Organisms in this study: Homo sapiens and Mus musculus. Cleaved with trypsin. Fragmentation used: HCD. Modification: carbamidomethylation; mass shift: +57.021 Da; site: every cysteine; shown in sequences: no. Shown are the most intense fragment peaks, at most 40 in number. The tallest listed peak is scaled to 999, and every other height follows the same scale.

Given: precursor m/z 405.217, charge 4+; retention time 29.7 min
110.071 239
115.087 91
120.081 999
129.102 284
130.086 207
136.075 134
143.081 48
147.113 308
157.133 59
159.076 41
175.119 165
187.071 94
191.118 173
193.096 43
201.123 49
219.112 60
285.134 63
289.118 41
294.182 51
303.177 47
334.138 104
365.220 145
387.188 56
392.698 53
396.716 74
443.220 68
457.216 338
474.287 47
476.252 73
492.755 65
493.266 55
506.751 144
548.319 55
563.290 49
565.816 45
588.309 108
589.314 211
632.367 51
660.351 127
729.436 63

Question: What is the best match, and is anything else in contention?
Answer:
  HFSQRQEVLQAFK [99%]

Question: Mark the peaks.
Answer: 110.071 [Imm-H], 120.081 [Imm-F], 129.102 [y1-H2O], 130.086 [y1-NH3], 147.113 [y1], 191.118 [internal AF-CO], 219.112 [internal AF], 285.134 [b2], 294.182 [y2], 365.220 [y3], 392.698 [b6++], 457.216 [b7++], 476.252 [y4-NH3], 506.751 [b8++], 563.290 [b9++]

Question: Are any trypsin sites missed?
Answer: Missed sites: 1, after R5.

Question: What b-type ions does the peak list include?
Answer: b2, b6, b7, b8 and b9.